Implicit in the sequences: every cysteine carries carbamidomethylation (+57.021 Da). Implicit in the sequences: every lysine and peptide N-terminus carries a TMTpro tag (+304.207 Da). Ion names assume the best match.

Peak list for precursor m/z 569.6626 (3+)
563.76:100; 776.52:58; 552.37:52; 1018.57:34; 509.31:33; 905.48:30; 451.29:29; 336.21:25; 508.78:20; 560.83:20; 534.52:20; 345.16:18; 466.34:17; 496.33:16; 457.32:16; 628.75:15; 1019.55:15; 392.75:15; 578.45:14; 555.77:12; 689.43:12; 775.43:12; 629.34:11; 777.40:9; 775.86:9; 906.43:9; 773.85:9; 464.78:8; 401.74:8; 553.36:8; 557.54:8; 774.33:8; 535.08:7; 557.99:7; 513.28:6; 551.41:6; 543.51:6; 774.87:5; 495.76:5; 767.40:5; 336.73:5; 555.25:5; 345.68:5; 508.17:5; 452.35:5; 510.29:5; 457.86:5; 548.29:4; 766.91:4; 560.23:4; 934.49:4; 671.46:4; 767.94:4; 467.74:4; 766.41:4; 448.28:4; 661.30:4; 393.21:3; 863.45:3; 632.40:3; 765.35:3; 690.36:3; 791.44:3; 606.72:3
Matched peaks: 451.29 y1 +K | 552.37 y2 +T | 689.43 y3 +H | 401.74 y4^2+ +L | 466.34 y5^2+ +E | 548.29 b2 +GW | 776.52 b4 +LD | 905.48 b5 +E | 1018.57 b6 +L | 578.45 b7^2+ +H | 628.75 b8^2+ +T | 671.46 y3-H2O | 392.75 y4-H2O^2+ | 457.32 y5-H2O^2+ | 563.76 p-H2O^3+ | 452.35 y1 M+1 | 553.36 y2 M+1 | 690.36 y3 M+1 | 777.40 b4 M+1 | 906.43 b5 M+1 | 1019.55 b6 M+1
Putative peptide: GWLDELHTK (confidence 0.99)
Elemental formula: C66[13C]14H125N15[15N]4O21
Precursor error: +0.7 ppm
Bonds covered: 6 of 8
Protein match: Methionine synthase (KY5_1460c, A0A291Q4M2)
Residues: 984-992
Neutral mass: 1705.966 Da
Residues whose order the peaks leave open: G1-W2, L3-D4

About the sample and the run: The origin of the sample is Streptomyces formicae. Recorded for this sample: material: whole-cell biomass; medium: SFM agar; time: 5 days growth. Proteolysis was carried out with trypsin. How were the spectra acquired? On Orbitrap Eclipse, using CID. MS2 resolution: low (0.5 m/z tolerance).